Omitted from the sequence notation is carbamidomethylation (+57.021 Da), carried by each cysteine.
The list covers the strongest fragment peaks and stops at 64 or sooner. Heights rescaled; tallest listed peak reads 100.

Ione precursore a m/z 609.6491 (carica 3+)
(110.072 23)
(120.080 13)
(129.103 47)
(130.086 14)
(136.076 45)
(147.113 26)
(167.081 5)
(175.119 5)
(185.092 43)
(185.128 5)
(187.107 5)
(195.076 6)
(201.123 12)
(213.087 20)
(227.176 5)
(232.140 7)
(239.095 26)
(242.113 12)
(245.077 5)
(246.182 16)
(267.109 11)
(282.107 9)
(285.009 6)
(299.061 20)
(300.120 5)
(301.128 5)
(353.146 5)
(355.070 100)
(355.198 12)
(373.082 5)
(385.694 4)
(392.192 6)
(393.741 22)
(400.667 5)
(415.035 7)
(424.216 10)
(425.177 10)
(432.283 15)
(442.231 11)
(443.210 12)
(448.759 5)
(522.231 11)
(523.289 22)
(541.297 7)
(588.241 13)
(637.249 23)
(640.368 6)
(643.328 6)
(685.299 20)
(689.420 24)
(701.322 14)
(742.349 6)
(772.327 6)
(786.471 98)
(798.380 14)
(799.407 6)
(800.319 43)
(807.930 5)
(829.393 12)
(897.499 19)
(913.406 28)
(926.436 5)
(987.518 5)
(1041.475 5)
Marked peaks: 786.471 -> y8, 129.103 -> y1-H2O, 136.076 -> Y immonium, 800.319 -> b7, 185.092 -> a2, 913.406 -> b8, 147.113 -> y1, 689.420 -> y7, 110.072 -> H immonium, 393.741 -> y8^2+, 213.087 -> b2, 685.299 -> int(PSAEHY), 897.499 -> y9-NH3, 246.182 -> y2, 432.283 -> y4, 130.086 -> y1-NH3, 242.113 -> int(PGS), 201.123 -> int(SL), 355.198 -> int(PGSL), 267.109 -> int(EH), 522.231 -> int(PSAEH), 442.231 -> int(PGSLS), 425.177 -> int(SAEH), 282.107 -> b3-H2O, 541.297 -> int(PGSLSV), 195.076 -> b2-H2O, 772.327 -> a7, 301.128 -> int(HY), 1041.475 -> b9, 187.107 -> int(SV), 400.667 -> b7^2+, 807.930 -> y15^2+, 353.146 -> b4-H2O, 300.120 -> b3
Assignment: DPSAEHYIQPGSLSVVK
Estimated confidence: 0.99
Lower-ranked matches: none found
Mods: none
Backbone bonds with an ion: 9 of 16
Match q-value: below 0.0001
Taxon: Solanum lycopersicum
Residues the ladder does not order: D1-P2, A4-Y7, G11-L13, S14-V15

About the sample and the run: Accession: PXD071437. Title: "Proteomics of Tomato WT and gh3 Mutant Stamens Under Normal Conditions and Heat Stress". The sample under study is from Solanum lycopersicum. Conditions of this sample: strain: Micro-Tom; material: stamens from 10 mm floral buds. Digestion was done with trypsin. Instrument: Q Exactive.